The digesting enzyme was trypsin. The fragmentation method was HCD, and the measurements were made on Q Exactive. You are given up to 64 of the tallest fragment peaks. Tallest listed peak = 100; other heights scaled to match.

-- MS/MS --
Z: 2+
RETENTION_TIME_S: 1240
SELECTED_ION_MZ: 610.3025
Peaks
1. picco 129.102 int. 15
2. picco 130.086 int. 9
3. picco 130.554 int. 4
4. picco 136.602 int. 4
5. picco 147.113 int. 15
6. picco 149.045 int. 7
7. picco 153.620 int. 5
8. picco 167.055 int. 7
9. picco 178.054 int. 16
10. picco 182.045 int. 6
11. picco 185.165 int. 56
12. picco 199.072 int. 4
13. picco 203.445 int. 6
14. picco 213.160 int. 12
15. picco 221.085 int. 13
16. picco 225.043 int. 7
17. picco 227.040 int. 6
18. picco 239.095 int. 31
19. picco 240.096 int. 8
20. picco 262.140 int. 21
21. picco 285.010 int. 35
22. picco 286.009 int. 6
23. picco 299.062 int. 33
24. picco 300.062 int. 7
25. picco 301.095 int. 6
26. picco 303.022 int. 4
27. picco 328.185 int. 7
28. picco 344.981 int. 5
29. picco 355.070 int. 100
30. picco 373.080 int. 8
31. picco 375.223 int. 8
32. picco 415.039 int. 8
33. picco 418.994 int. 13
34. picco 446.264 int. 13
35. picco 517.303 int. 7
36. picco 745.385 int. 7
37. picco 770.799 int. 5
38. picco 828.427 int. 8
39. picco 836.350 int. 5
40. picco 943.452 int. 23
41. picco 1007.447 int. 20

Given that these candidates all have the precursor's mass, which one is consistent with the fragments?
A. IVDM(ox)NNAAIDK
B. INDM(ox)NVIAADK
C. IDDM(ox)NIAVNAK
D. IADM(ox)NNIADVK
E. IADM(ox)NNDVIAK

A, which is IVDM(ox)NNAAIDK.

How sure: high
Matched peaks: y_1 = 147.113, y_2 = 262.140, y_3 = 375.223, y_4 = 446.264, y_5 = 517.303, y_7 = 745.385, y_9 = 1007.447, b_2 = 213.160, b_3 = 328.185, y_1-H2O = 129.102, y_1-NH3 = 130.086, y_8-CH4SO = 828.427, y_9-CH4SO = 943.452, a_2 = 185.165